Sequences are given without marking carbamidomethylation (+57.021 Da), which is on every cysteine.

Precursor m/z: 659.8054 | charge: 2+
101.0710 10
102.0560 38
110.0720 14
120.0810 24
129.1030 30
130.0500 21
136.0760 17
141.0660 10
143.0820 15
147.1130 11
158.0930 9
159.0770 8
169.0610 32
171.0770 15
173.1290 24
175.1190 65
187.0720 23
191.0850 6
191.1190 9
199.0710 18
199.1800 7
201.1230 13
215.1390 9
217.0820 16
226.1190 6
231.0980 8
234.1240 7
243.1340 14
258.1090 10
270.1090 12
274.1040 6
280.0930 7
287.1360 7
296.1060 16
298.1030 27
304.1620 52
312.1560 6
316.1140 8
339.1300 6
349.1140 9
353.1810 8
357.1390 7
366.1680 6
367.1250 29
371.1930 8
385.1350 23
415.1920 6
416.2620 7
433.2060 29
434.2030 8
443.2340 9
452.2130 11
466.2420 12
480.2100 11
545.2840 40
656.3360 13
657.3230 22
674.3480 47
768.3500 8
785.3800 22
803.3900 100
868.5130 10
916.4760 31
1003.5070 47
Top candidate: EGESLEQLEER
Match probability: 0.90
Elemental formula: C53H87N15O24 | Mass error: -6.5 ppm | Matched intensity: 64% | Bonds covered: 8 of 10 | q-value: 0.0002 | Protein match: Phosphoribosylglycinamide formyltransferase (ad-9, Q7SD96) | Species: Neurospora crassa | Precursor neutral mass: 1317.596 Da
Explained peaks: 175.1190 y(1); 304.1620 y(2); 433.2060 y(3); 674.3480 y(5); 803.3900 y(6); 916.4760 y(7); 1003.5070 y(8); 187.0720 b(2); 316.1140 b(3); 158.0930 y(1)-17; 287.1360 y(2)-17; 415.1920 y(3)-18; 656.3360 y(5)-18; 657.3230 y(5)-17; 785.3800 y(6)-18; 169.0610 b(2)-18; 298.1030 b(3)-18; 385.1350 b(4)-18; 102.0560 a(1); 159.0770 a(2); 173.1290 internal SL-28; 199.0710 internal ES-18; 201.1230 internal SL; 215.1390 internal LE-28; 217.0820 internal ES; 243.1340 internal LE; 258.1090 internal EQ; 274.1040 internal GES; 353.1810 internal LEQ-18; 371.1930 internal LEQ; 101.0710 immonium Q

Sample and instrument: The origin of the sample is Neurospora crassa. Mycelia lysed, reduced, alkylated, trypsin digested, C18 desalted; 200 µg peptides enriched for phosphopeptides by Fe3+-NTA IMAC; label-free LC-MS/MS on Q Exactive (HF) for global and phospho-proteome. The sample: strain: FGSC 2489; genotype: wild type; medium: Vogel's salts, pre-grown on 2% sucrose; treatment: D-galacturonic acid + L-rhamnose; dose: 1 mM each; time: 2 minute. Protease used: trypsin.